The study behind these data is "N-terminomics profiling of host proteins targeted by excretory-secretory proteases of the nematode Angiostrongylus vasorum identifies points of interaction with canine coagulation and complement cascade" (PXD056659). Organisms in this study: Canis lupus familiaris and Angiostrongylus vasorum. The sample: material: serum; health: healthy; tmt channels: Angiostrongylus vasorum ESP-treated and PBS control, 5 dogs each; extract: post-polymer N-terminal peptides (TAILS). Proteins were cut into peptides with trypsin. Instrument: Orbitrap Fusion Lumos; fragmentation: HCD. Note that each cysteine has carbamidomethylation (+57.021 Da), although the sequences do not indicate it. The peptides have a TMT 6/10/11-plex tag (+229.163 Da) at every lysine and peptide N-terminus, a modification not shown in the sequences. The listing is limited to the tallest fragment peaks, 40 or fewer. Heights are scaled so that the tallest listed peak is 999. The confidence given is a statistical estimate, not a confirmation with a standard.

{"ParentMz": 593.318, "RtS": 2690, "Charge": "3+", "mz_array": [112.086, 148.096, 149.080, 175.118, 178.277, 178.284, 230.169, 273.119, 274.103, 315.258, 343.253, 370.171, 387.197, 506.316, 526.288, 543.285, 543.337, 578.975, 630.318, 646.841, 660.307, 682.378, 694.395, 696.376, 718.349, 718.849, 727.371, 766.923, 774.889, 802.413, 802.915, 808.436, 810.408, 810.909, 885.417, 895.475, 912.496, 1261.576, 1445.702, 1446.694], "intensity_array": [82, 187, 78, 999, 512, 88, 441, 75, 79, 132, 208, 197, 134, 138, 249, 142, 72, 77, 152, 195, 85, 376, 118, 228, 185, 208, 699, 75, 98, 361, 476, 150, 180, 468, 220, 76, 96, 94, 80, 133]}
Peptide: IYSTNSRPSGVPDR - 99%
Modifications: only the fixed ones
Formula: C73[13C]4H125N22[15N]O25
Bond coverage: 11 of 13
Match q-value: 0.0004
Peak annotations:
| m/z | ion |
|---|---|
| 175.118 | y1+ |
| 727.371 | y7+ |
| 802.915 | b13++ M+1 |
| 230.169 | tag ion |
| 802.413 | b13++ |
| 526.288 | b7++ |
| 696.376 | b11++ |
| 343.253 | b1+ |
| 718.849 | y13++ M+1 |
| 370.171 | y3-NH3+ |
| 646.841 | b10++ |
| 718.349 | y13++ |
| 630.318 | y6+ |
| 808.436 | b5+ |
| 543.285 | y5+ |
| 506.316 | b2+ |
| 387.197 | y3+ |
| 315.258 | a1+ |
| 694.395 | b4+ |
| 112.086 | immonium R-NH3 |
| 895.475 | b6+ |
| 273.119 | y2-NH3+ |